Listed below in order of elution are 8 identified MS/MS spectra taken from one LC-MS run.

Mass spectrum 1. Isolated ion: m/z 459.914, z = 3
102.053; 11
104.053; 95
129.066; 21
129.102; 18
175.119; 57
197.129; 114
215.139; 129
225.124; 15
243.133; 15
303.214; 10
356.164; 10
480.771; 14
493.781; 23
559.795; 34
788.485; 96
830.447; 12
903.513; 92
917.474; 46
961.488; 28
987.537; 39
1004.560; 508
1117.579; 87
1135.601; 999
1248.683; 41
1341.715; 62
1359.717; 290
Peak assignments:
  175.119 y1 +R
  303.214 y2 +K
  788.485 y7
  903.513 y8 +D
  1004.560 y9 +T
  1135.601 y10 +M
  1248.683 y11 +I
  243.133 b2 +EI
  987.537 y9-NH3
  493.781 y9-H2O(2+)
  559.795 y10-NH3(2+)
  225.124 b2-H2O
  356.164 b3-H2O
  102.053 a1
  215.139 a2
  104.053 Imm-M
Interpretation: EIMTDRGSGKKR
Probability correct: 0.99
Runners-up: none

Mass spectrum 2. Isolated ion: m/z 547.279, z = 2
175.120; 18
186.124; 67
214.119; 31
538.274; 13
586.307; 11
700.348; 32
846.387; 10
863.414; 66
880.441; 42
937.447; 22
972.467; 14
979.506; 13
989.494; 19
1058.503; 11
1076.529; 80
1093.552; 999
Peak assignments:
  175.120 y1 +R
  880.441 y7
  979.506 y8 +V
  214.119 b2 +NV
  586.307 y5-NH3
  700.348 y6-NH3
  863.414 y7-NH3
  186.124 a2
  538.274 prec-H2O(2+)
  1093.552 prec
Interpretation: NVYNSGQRR
Probability correct: 0.90
Runners-up: none

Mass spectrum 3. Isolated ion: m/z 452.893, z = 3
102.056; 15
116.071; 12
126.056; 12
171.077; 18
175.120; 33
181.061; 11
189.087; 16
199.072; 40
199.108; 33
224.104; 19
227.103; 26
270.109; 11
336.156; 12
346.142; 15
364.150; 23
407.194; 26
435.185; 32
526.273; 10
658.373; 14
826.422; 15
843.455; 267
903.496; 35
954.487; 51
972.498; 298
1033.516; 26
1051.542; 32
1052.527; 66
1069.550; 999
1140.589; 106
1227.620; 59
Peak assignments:
  175.120 y1 +R
  658.373 y5
  843.455 y7 +GQ
  972.498 y8 +E
  1069.550 y9 +P
  1140.589 y10 +A
  1227.620 y11 +S
  826.422 y7-NH3
  954.487 y8-H2O
  1051.542 y9-H2O
  1052.527 y9-NH3
  526.273 y9-H2O(2+)
  199.072 b2-H2O
  270.109 b3-H2O
  102.056 a1
  189.087 a2
  199.108 internal PE-CO
  227.103 internal PE
Interpretation: ESAPEGQAQQRR
Probability correct: 0.98
Runners-up: none

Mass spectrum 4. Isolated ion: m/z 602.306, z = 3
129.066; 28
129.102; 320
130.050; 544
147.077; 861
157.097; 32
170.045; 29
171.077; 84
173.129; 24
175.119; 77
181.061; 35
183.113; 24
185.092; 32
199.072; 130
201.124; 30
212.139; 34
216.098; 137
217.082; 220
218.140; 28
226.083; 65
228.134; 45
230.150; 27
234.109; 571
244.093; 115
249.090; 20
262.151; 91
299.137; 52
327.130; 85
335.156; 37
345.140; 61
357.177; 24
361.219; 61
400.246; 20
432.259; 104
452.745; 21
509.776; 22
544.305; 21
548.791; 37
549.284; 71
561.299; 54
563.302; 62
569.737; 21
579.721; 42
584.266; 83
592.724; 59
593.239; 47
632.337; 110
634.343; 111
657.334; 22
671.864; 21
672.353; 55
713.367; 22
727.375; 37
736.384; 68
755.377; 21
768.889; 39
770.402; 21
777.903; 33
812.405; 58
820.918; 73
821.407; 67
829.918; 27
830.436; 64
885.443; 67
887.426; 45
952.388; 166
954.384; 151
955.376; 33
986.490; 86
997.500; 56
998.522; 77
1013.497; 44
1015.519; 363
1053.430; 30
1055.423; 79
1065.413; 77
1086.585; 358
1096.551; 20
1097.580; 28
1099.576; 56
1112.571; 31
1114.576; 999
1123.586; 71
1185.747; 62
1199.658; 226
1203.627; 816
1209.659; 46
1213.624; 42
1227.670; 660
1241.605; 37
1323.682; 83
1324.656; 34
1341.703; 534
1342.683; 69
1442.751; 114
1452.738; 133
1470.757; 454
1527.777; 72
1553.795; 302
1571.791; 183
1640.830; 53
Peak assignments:
  147.077 y1 +Q
  234.109 y2 +S
  335.156 y3 +T
  230.150 b2 +KT
  830.436 b7
  1015.519 b9 +GQ
  1114.576 b10 +V
  1227.670 b11 +I
  1341.703 b12 +N
  1470.757 b13 +E
  1571.791 b14 +T
  829.918 b15(2+) +S
  129.066 y1-H2O
  130.050 y1-NH3
  216.098 y2-H2O
  217.082 y2-NH3
  212.139 b2-H2O
  997.500 b9-H2O
  548.791 b10-H2O(2+)
  549.284 b10-NH3(2+)
  1209.659 b11-H2O
  1452.738 b13-H2O
  727.375 b13-NH3(2+)
  1553.795 b14-H2O
  1640.830 b15-H2O
  820.918 b15-H2O(2+)
  821.407 b15-NH3(2+)
  1086.585 a10
  173.129 internal TV-CO
  183.113 internal TV-H2O
  201.124 internal TV
  226.083 internal NE-H2O
  228.134 internal QV
  244.093 internal NE
  327.130 internal NET-H2O
  345.140 internal NET
  357.177 internal INE
Interpretation: KTVETRDGQVINETSQ
Probability correct: 0.99
Runners-up: none

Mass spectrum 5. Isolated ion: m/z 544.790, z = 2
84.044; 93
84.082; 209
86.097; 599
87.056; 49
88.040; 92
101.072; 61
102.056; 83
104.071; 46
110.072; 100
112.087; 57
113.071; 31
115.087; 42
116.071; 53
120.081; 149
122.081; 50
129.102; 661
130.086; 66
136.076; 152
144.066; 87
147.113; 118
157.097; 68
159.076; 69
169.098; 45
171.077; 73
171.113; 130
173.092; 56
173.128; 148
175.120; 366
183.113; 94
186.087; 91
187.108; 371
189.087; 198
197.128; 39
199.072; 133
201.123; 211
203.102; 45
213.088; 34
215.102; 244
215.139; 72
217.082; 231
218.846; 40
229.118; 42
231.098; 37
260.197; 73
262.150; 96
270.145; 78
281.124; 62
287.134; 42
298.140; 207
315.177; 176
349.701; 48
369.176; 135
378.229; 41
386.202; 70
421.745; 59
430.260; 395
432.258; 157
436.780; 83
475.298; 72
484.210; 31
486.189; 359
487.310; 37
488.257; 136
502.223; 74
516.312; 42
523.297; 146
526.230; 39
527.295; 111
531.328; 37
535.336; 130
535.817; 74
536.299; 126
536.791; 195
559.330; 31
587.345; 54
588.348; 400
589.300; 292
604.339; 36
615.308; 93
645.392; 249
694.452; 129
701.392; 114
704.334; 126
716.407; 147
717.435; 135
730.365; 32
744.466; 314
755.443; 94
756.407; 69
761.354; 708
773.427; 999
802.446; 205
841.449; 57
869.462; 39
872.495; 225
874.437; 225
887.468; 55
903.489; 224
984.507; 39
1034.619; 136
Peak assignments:
  175.120 y1 +R
  516.312 y4 +EVL
  587.345 y5 +A
  701.392 y6 +N
  802.446 y7 +T
  903.489 y8 +T
  186.087 b2 +NA
  287.134 b3 +T
  502.223 b5 +TN
  484.210 b5-H2O
  87.056 a1
  84.044 Imm-E-H2O
  86.097 Imm-L/I
  102.056 Imm-E
  112.087 Imm-R-NH3
Interpretation: NATTNAEVLR
Probability correct: 0.90
Runners-up: none

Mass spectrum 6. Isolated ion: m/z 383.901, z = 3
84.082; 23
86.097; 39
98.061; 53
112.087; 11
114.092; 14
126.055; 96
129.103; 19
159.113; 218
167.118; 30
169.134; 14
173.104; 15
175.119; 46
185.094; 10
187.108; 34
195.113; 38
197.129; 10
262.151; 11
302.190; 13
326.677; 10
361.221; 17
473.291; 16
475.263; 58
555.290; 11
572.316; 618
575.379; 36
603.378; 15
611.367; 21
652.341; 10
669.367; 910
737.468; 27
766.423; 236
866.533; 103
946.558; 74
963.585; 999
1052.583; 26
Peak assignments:
  175.119 y1 +R
  262.151 y2 +S
  361.221 y3 +V
  611.367 y5 +LH
  866.533 y7 +VR
  963.585 y8 +P
  187.108 b2 +SV
  946.558 y8-NH3
  473.291 y8-H2O(2+)
  159.113 a2
  169.134 internal VP-CO
  197.129 internal VP
  603.378 internal PVRLH
  86.097 Imm-L/I
  112.087 Imm-R-NH3
Interpretation: SVPVRLHVSR
Probability correct: 0.99
Runners-up: none

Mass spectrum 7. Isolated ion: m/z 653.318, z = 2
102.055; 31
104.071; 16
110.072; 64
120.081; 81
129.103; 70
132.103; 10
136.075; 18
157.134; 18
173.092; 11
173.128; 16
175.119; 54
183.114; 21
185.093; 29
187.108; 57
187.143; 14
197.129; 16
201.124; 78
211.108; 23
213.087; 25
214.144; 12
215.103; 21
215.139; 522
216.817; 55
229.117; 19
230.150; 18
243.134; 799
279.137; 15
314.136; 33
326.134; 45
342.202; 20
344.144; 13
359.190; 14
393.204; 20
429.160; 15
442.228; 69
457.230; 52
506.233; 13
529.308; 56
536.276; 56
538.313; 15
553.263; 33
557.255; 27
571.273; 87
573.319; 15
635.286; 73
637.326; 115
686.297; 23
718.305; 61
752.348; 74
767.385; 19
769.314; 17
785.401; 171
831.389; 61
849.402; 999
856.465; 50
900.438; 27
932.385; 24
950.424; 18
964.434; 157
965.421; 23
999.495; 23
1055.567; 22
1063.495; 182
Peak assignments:
  132.103 y1 +L
  279.137 y2 +M[Oxidation]
  536.276 y4 +KE
  637.326 y5 +T
  752.348 y6 +D
  849.402 y7 +P
  964.434 y8 +D
  1063.495 y9 +V
  243.134 b2 +IE
  342.202 b3 +V
  457.230 b4 +D
  785.401 y7-CH4SO
  831.389 y7-H2O
  900.438 y8-CH4SO
  999.495 y9-CH4SO
  215.139 a2
  185.093 internal DP-CO
  187.108 internal VD-CO
  201.124 internal EV-CO
  211.108 internal EV-H2O
  213.087 internal DP
  215.103 internal VD
  229.117 internal EV
  230.150 internal TK
  314.136 internal PDT
  326.134 internal EVD-H2O
  344.144 internal EVD
  359.190 internal TKE
  429.160 internal DPDT
  442.228 internal PDTK
  571.273 internal PDTKE
  718.305 internal PDTKEM[Oxidation]
  102.055 Imm-E
Interpretation: IEVDPDTKEM[Oxidation]L
Probability correct: 0.95
Runners-up: none

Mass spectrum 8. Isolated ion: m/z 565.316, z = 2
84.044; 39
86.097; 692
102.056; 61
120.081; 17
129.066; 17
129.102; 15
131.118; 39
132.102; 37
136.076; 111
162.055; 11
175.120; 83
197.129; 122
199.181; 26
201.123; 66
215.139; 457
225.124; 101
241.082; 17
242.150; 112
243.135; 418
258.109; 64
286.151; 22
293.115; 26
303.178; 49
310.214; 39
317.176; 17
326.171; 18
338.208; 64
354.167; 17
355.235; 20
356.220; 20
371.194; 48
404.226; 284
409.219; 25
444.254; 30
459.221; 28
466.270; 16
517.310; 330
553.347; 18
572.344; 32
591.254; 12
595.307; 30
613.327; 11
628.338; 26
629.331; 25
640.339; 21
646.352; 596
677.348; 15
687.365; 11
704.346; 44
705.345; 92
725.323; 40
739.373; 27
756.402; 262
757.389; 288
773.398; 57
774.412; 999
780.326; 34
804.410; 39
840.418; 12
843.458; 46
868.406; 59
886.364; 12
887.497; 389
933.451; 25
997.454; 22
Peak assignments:
  175.120 y1 +R
  303.178 y2 +Q
  404.226 y3 +T
  517.310 y4 +I
  646.352 y5 +E
  774.412 y6 +Q
  887.497 y7 +I
  444.254 y7(2+)
  243.135 b2 +EL
  356.220 b3 +I
  613.327 b5 +QE
  286.151 y2-NH3
  628.338 y5-H2O
  629.331 y5-NH3
  756.402 y6-H2O
  757.389 y6-NH3
  225.124 b2-H2O
  338.208 b3-H2O
  466.270 b4-H2O
  595.307 b5-H2O
  102.056 a1
  215.139 a2
  242.150 internal IQ
  258.109 internal QE
  355.235 internal LIQ
  371.194 internal IQE
  84.044 Imm-E-H2O
  86.097 Imm-L/I
Interpretation: ELIQEITQR
Probability correct: 0.98
Runners-up: none

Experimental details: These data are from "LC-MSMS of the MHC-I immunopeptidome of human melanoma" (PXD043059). Material from Homo sapiens was analysed. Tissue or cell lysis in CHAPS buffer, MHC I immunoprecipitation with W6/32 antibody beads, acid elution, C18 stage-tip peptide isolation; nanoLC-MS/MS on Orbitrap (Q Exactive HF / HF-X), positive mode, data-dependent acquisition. Sample conditions: extract: MHC class I immunoprecipitated peptides. The peptides went into the measurement without being digested by a protease.